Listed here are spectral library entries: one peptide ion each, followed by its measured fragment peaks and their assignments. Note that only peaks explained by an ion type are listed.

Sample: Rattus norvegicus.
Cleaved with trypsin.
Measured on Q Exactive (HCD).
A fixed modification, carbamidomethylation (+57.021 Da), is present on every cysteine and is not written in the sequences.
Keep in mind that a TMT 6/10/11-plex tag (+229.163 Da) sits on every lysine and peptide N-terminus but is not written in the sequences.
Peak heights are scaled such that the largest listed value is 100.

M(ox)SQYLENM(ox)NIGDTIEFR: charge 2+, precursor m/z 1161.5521
peak 665.362 100 "y5"
peak 230.170 91 "whole tag"
peak 322.187 64 "y2"
peak 691.360 53 "b4-CH4SO"
peak 175.119 47 "y1"
peak 1129.551 43 "p-CH4SO²⁺"
peak 528.298 38 "b3-CH4SO"
peak 804.446 35 "b5-CH4SO"
peak 933.491 34 "b6-CH4SO"
peak 1261.616 30 "y11-CH4SO"
peak 1047.516 24 "y9-NH3"
peak 837.407 24 "y7"
peak 377.205 18 "b1"
peak 400.238 10 "b2-CH4SO"
peak 592.298 10 "b3"
peak 305.161 9 "y2-NH3"
peak 564.314 9 "y4"
peak 158.092 9 "y1-NH3"
peak 755.361 8 "b4"
peak 451.230 8 "y3"
peak 950.496 7 "y8"
peak 780.387 6 "y6"
Conf.: confident